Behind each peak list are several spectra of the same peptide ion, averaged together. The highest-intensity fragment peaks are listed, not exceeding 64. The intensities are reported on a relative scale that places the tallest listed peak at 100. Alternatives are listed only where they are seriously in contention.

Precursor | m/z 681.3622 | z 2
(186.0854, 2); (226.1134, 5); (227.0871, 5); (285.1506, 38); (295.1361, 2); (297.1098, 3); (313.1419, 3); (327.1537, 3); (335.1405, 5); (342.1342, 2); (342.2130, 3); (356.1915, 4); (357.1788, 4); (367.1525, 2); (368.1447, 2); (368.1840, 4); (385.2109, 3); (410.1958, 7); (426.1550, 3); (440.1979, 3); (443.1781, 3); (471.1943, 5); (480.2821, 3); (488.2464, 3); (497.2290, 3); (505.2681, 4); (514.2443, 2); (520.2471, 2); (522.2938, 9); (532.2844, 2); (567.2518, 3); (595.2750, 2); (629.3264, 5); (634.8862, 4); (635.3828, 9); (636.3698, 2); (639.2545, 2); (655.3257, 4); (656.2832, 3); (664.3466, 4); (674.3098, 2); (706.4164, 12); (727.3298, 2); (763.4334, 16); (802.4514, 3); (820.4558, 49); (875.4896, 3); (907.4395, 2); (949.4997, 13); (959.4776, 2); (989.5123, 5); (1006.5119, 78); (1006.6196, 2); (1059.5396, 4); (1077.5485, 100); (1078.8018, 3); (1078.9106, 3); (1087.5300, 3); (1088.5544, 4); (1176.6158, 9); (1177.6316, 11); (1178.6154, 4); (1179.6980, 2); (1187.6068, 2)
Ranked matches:
* NAVAGEGGALALYR (near certain)
Chemical formula: C59H96N18O19
Calculated mass: 1360.7099 Da
Explained intensity: 73%
Cleavages seen: 10 of 13
What each peak is:
| m/z | ion |
|---|---|
| 186.0854 | b2 |
| 285.1506 | b3 |
| 356.1915 | b4 |
| 505.2681 | y4-NH3 |
| 522.2938 | y4 |
| 635.3828 | y5 |
| 639.2545 | b8-NH3 |
| 656.2832 | b8 |
| 706.4164 | y6 |
| 727.3298 | b9 |
| 763.4334 | y7 |
| 820.4558 | y8 |
| 949.4997 | y9 |
| 989.5123 | y10-NH3 |
| 1006.5119 | y10 |
| 1059.5396 | y11-H2O |
| 1077.5485 | y11 |
| 1176.6158 | y12 |
| 1177.6316 | y12 isotope |
| 1178.6154 | y12 2nd isotope |
| 1187.6068 | b13 |

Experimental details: The material is from Zea mays. Ions fragmented via CID.